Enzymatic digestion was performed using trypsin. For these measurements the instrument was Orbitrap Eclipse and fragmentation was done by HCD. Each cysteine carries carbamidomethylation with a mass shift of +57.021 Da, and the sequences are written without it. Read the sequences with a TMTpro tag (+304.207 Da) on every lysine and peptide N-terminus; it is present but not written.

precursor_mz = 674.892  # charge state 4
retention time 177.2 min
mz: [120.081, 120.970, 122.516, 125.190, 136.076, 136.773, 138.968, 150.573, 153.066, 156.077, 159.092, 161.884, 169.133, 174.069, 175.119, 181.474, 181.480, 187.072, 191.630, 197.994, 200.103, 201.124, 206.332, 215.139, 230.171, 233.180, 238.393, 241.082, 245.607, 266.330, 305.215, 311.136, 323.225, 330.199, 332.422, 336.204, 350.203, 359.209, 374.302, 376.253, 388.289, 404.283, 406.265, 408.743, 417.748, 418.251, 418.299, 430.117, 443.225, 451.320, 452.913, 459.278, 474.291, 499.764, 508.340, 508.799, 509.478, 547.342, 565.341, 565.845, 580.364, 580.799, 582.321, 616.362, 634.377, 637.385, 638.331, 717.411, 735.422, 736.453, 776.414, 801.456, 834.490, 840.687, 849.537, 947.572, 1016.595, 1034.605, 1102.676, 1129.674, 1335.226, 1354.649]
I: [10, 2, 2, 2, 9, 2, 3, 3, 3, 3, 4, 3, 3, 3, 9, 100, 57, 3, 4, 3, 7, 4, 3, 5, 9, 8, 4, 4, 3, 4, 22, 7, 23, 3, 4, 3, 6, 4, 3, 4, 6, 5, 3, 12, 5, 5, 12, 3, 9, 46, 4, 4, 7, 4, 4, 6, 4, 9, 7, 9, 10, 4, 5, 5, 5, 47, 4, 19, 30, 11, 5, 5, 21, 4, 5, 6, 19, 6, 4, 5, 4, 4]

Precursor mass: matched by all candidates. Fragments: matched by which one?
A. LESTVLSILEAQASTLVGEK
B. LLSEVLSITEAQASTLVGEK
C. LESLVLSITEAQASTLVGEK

Option A, LESTVLSILEAQASTLVGEK. The b and y ion matches total 12 for A, 6 for B and 8 for C.

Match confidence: 0.99
Peak annotations: 305.215 [tag ion]; 418.299 [b1]; 451.320 [y1]; 547.342 [b2]; 580.364 [y2]; 616.362 [b3-H2O]; 634.377 [b3]; 637.385 [y3]; 717.411 [b4-H2O]; 735.422 [b4]; 736.453 [y4]; 834.490 [b5]; 849.537 [y5]; 947.572 [b6]; 1016.595 [b7-H2O]; 1034.605 [b7]; 1129.674 [b8-H2O]